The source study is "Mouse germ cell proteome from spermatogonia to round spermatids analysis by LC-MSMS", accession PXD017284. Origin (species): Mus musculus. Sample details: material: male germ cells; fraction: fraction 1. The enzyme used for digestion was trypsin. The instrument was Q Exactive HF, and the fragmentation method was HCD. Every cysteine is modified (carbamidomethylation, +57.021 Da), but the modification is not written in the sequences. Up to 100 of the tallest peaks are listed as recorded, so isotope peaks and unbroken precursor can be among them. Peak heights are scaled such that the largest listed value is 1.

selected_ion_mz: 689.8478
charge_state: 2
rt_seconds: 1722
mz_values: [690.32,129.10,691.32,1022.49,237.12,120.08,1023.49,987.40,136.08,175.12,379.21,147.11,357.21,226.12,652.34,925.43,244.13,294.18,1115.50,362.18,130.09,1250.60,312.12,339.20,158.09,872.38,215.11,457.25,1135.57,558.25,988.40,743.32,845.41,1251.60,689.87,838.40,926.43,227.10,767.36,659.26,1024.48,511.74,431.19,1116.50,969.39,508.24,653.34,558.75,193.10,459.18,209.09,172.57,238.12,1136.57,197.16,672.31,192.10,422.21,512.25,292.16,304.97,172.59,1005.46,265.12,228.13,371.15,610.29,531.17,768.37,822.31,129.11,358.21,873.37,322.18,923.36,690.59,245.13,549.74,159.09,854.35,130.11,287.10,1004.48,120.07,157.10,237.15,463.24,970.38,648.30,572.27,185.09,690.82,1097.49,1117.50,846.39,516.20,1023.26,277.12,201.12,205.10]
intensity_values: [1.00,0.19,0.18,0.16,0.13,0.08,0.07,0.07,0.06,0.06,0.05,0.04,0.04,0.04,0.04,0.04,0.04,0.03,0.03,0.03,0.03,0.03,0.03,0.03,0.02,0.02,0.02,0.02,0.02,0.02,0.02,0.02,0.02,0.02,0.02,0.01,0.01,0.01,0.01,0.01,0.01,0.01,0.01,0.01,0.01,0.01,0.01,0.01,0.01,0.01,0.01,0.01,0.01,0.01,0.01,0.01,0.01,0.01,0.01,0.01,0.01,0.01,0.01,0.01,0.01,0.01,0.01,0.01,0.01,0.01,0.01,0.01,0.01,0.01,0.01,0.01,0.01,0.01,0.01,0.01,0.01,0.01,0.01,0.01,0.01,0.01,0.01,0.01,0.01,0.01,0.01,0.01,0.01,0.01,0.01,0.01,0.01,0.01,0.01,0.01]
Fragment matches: y9 (1022.49) | y9 iso1 (1023.49) | Imm-Y (136.08) | y1 (175.12) | b3 (357.21) | b2-H2O (226.12) | y5 (652.34) | y8 (925.43) | b2 (244.13) | y11 (1250.60) | b3-H2O (339.20) | y1-NH3 (158.09) | y10 (1135.57) | y11 iso1 (1251.60) | y7 (838.40) | y8 iso1 (926.43) | b2-NH3 (227.10) | y6 (767.36) | y9 iso2 (1024.48) | y9^2+ (511.74) | y5 iso1 (653.34) | y10 iso1 (1136.57) | y9^2+ iso1 (512.25) | y9-NH3 (1005.46) | internal-PSAD (371.15) | y6 iso1 (768.37) | Imm-R (129.11) | b3 iso1 (358.21) | b2 iso1 (245.13) | y9-H2O (1004.48)
Ranked matches:
1. KDLPSADSVQYR: high
PTMs: none
Chemical formula: C59H95N17O21
Calculated monoisotopic mass: 1377.6888 Da
Intensity explained: 25%
Bonds covered: 8 of 11
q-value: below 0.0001